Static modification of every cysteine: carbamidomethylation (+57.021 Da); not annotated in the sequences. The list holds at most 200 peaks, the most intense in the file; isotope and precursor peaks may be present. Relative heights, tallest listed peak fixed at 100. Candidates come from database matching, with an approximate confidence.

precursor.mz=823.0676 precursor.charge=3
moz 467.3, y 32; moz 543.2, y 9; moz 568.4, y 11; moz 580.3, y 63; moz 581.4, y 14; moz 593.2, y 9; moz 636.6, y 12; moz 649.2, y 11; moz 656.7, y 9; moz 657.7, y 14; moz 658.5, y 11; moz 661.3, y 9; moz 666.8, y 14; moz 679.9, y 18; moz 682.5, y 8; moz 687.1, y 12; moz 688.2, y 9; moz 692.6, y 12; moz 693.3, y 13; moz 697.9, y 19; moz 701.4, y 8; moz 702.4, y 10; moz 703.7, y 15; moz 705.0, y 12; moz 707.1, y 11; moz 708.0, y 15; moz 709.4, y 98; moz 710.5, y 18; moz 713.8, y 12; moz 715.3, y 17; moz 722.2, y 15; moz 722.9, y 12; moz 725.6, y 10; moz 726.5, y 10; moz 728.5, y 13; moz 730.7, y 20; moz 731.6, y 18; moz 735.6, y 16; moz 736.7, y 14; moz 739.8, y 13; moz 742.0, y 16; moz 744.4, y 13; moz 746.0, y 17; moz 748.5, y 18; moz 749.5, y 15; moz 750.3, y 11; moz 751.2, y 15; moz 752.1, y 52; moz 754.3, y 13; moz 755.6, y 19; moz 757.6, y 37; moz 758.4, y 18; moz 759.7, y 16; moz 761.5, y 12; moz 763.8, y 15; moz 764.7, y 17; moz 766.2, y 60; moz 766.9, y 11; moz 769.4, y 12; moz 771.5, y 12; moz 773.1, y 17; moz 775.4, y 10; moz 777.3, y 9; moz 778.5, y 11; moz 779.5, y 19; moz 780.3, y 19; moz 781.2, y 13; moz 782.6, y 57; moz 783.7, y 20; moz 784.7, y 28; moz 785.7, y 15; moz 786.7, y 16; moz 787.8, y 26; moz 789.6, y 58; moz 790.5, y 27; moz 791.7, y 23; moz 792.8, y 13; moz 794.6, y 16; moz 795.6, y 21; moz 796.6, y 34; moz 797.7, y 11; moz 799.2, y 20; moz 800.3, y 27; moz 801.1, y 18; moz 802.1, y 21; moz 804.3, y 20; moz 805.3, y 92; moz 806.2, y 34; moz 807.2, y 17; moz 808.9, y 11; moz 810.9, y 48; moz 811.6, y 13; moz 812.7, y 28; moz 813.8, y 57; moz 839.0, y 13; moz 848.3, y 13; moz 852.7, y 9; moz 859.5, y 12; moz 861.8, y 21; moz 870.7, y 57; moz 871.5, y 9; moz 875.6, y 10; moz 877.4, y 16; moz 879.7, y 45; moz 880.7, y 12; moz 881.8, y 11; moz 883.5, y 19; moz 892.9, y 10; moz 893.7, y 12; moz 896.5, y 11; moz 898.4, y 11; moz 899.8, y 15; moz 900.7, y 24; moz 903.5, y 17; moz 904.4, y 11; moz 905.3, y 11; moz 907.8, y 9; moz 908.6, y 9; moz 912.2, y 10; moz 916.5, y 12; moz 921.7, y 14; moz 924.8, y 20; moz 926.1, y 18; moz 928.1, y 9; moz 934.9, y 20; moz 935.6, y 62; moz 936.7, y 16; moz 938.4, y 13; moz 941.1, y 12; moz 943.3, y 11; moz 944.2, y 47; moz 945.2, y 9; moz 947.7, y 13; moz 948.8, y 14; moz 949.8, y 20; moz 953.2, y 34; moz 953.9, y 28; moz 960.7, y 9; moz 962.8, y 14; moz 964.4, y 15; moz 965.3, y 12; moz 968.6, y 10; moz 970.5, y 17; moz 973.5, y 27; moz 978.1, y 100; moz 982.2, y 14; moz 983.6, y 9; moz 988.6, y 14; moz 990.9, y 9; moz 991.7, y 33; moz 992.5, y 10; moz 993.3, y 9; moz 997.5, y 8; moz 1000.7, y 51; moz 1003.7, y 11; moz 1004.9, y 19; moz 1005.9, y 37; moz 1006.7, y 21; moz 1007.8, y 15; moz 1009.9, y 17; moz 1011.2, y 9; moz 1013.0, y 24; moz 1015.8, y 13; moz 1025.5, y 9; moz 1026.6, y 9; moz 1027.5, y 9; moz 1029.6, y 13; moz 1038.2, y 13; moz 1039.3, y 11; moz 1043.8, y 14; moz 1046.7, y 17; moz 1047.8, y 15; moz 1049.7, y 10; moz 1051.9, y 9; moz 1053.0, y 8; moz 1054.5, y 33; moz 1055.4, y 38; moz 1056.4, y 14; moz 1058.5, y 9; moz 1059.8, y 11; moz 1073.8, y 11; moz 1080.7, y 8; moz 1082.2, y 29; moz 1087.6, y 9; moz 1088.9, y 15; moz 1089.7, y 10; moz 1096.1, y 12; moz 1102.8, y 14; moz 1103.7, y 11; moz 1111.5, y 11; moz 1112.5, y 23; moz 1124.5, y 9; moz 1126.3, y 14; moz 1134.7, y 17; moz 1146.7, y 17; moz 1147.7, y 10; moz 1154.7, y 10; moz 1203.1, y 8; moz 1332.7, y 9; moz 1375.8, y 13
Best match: NTLEKDGTENTEQALLEIYER via the M+1 peak
Posterior probability: 0.85
Alternative assignments: none
Modifications: none
Molecular formula: C104H168N28O41
Theoretical neutral mass: 2465.1922 Da
Bonds covered: 8 of 20
Protein: DNA-directed RNA polymerase subunit beta (rpoB, A6QEJ4)
Position in protein: 219-239
Observed mass: 2466.181 Da (M+1 peak)
Stretches of unproven order: N1-T2, L3-D6, G7-T8, E9-E12, Q13-A14, Y19-R21
Peak identities:
467.3  y3
580.3  y4
581.4  y4 M+1
701.4  b6
709.4  y5
710.5  y5 M+1
766.2  b14^2
859.5  b8
879.7  b16^2
935.6  y7
936.7  y7 M+1
944.2  b17^2
988.6  b9 or y8-18
1000.7  b18^2
1126.3  y19^2
1134.7  y9
1332.7  b12

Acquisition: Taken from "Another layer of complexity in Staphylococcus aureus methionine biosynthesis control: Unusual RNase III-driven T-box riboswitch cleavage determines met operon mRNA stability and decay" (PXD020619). The sample was sourced from Staphylococcus aureus subsp. aureus str. Newman. Conditions of this sample: strain: Newman; material: cells; medium: chemically defined medium without methionine; treatment: methionine addition after methionine deprivation; dose: 10 mM methionine; time: 60 min after methionine addition; method: Orbitrap Elite, label-free. For digestion, trypsin was used. The spectra were recorded with CID fragmentation. MS2 resolution: low (0.5 m/z tolerance).